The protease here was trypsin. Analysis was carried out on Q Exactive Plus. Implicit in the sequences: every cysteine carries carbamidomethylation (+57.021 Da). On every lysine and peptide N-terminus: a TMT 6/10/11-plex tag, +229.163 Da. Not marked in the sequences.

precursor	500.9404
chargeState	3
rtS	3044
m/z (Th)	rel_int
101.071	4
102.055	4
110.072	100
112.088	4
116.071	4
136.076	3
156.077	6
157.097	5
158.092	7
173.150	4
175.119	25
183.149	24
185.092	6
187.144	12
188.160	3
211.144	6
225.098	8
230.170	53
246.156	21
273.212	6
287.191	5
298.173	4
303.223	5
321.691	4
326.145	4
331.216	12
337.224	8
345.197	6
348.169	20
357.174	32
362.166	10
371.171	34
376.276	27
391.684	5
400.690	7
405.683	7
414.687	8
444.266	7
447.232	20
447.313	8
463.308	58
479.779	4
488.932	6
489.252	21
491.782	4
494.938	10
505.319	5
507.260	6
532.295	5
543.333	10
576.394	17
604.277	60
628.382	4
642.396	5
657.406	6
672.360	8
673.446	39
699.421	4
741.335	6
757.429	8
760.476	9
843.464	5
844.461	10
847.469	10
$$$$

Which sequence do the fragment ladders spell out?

In neutral form, the 3+ precursor at m/z 500.9404 has a mass of 1499.799 Da.

y fragments, read from the C-terminus, starting with one water and one proton (19.018):
y1 376.276: +357.258 = K(+229.16)
y2 463.308: +87.032 = S
y3 576.394: +113.086 = L/I
y4 673.446: +97.052 = P
y5 760.476: +87.030 = S
From the final y ion to the full peptide (MH+): 740.33 = a stretch of undetermined residues

b ions in order from the N-terminus, measured from a proton (1.007):
b1 287.191: +286.184 = G with the terminal +229.16
b3 489.252: +202.061 = a mass that would fit A + M, or D + S
b4 604.277: +115.025 = a gap consistent with D
b5 741.335: +137.058 = H

These steps get as far as G<gap 202.061><gap 115.025>HSPLSK, leaving the gaps open. Mass does not tell L from I, so L stands for either.

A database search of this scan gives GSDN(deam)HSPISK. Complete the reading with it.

SD weighs 202.059, for the gap of 202.061.
N(deam) weighs 115.027, for the gap of 115.025.
Calculated mass 1499.799 Da; observed 1499.799 Da.

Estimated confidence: very strong, 99%
Peak assignments: 376.28: y1, 463.31: y2, 576.39: y3, 673.45: y4, 337.22: y4²⁺, 760.48: y5, 287.19: b1, 489.25: b3, 604.28: b4, 741.34: b5, 371.17: b5²⁺, 414.69: b6²⁺, 362.17: b5-H2O²⁺, 405.68: b6-H2O²⁺, 494.94: precursor-H2O³⁺, 157.10: int. SP-CO, 183.15: int. PI-CO, 185.09: int. SP, 211.14: int. PI, 225.10: int. HS, 110.07: imm(H), 230.17: cleaved tag